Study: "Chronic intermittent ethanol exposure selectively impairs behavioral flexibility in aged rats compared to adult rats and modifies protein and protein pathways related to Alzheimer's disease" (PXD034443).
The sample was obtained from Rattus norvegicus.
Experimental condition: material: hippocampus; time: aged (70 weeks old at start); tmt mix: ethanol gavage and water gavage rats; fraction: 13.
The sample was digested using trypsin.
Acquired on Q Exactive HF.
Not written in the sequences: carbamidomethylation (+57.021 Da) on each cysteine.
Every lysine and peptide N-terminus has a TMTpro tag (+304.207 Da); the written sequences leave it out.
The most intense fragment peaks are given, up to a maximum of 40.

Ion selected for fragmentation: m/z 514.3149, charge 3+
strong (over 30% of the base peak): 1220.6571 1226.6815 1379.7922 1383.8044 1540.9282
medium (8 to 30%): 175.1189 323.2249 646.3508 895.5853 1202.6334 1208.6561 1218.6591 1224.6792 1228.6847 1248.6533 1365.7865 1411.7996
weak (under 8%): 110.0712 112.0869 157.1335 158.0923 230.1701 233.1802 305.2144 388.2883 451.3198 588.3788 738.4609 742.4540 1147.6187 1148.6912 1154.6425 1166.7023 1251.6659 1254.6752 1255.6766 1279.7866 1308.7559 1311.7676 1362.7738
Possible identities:
1) GTKPSSLSR [90%]
Formula: C54[13C]14H119N15[15N]4O20
Intensity explained: 21%
Bond coverage: 4 of 8
Precursor neutral mass: 1539.923 Da
Fragment matches: y1 at 175.1189, y6 at 646.3508, b3 at 895.5853, b6 at 1166.7023, b7 at 1279.7866, y1-NH3 at 158.0923, b6-H2O at 1148.6912, precursor at 1540.9282, R-NH3 immonium at 112.0869, whole tag at 305.2144